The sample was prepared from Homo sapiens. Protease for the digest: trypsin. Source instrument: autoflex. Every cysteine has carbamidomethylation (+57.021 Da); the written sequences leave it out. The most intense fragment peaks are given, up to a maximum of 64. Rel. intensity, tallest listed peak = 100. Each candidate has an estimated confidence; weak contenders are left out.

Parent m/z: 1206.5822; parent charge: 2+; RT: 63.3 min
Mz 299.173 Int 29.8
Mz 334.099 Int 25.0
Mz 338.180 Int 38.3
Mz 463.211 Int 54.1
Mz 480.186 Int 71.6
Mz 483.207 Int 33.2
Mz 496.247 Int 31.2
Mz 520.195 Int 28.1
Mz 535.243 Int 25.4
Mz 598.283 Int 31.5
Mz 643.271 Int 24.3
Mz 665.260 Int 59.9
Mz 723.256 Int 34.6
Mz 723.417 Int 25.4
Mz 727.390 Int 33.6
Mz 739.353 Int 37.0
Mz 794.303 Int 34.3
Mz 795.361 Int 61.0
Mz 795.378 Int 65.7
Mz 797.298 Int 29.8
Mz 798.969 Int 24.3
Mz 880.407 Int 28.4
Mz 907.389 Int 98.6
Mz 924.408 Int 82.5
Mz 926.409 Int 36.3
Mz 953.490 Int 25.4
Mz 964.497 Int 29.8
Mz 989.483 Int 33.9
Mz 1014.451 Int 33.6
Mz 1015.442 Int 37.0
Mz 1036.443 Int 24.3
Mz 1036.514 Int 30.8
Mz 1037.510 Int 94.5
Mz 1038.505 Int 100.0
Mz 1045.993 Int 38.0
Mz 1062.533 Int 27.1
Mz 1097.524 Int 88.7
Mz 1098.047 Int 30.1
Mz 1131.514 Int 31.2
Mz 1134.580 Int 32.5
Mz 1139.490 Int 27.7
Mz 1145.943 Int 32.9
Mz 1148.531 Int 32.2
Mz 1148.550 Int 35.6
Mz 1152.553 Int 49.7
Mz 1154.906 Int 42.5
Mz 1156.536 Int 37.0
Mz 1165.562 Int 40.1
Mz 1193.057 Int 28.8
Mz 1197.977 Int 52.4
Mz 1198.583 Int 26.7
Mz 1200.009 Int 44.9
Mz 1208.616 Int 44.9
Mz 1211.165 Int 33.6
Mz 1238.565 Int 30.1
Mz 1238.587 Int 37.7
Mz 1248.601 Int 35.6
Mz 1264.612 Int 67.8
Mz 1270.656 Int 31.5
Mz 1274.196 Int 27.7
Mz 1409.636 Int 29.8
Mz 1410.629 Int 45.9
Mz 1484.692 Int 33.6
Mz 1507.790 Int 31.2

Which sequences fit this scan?
- AFCTGQELQLVQLEGGGGAGTYR, probability 0.99

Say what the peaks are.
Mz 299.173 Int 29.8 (none)
Mz 334.099 Int 25.0 (none)
Mz 338.180 Int 38.3 (y2)
Mz 463.211 Int 54.1 (none)
Mz 480.186 Int 71.6 (b4)
Mz 483.207 Int 33.2 (none)
Mz 496.247 Int 31.2 (y4)
Mz 520.195 Int 28.1 (none)
Mz 535.243 Int 25.4 (none)
Mz 598.283 Int 31.5 (none)
Mz 643.271 Int 24.3 (none)
Mz 665.260 Int 59.9 (b6)
Mz 723.256 Int 34.6 (none)
Mz 723.417 Int 25.4 (none)
Mz 727.390 Int 33.6 (none)
Mz 739.353 Int 37.0 (none)
Mz 794.303 Int 34.3 (b7)
Mz 795.361 Int 61.0 (none)
Mz 795.378 Int 65.7 (y9)
Mz 797.298 Int 29.8 (none)
Mz 798.969 Int 24.3 (none)
Mz 880.407 Int 28.4 (none)
Mz 907.389 Int 98.6 (b8)
Mz 924.408 Int 82.5 (y10)
Mz 926.409 Int 36.3 (none)
Mz 953.490 Int 25.4 (none)
Mz 964.497 Int 29.8 (none)
Mz 989.483 Int 33.9 (none)
Mz 1014.451 Int 33.6 (none)
Mz 1015.442 Int 37.0 (none)
Mz 1036.443 Int 24.3 (none)
Mz 1036.514 Int 30.8 (none)
Mz 1037.510 Int 94.5 (y11)
Mz 1038.505 Int 100.0 (y11 13C)
Mz 1045.993 Int 38.0 (none)
Mz 1062.533 Int 27.1 (none)
Mz 1097.524 Int 88.7 (y21²⁺)
Mz 1098.047 Int 30.1 (none)
Mz 1131.514 Int 31.2 (b10-NH3)
Mz 1134.580 Int 32.5 (none)
Mz 1139.490 Int 27.7 (none)
Mz 1145.943 Int 32.9 (none)
Mz 1148.531 Int 32.2 (b10)
Mz 1148.550 Int 35.6 (none)
Mz 1152.553 Int 49.7 (none)
Mz 1154.906 Int 42.5 (none)
Mz 1156.536 Int 37.0 (none)
Mz 1165.562 Int 40.1 (y12)
Mz 1193.057 Int 28.8 (none)
Mz 1197.977 Int 52.4 (none)
Mz 1198.583 Int 26.7 (none)
Mz 1200.009 Int 44.9 (none)
Mz 1208.616 Int 44.9 (none)
Mz 1211.165 Int 33.6 (none)
Mz 1238.565 Int 30.1 (none)
Mz 1238.587 Int 37.7 (none)
Mz 1248.601 Int 35.6 (none)
Mz 1264.612 Int 67.8 (y13)
Mz 1270.656 Int 31.5 (none)
Mz 1274.196 Int 27.7 (none)
Mz 1409.636 Int 29.8 (none)
Mz 1410.629 Int 45.9 (none)
Mz 1484.692 Int 33.6 (none)
Mz 1507.790 Int 31.2 (none)

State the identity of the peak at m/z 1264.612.
At m/z 1264.612: y13, corresponding to the last 13 residues (VQLEGGGGAGTYR), charge 1+.

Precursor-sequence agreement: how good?
The error is -1.7 ppm relative to the theoretical m/z of 1206.5843.

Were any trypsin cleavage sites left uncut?
It has none.

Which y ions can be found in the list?
y2, y4, y9, y10, y11, y12, y13 and y21.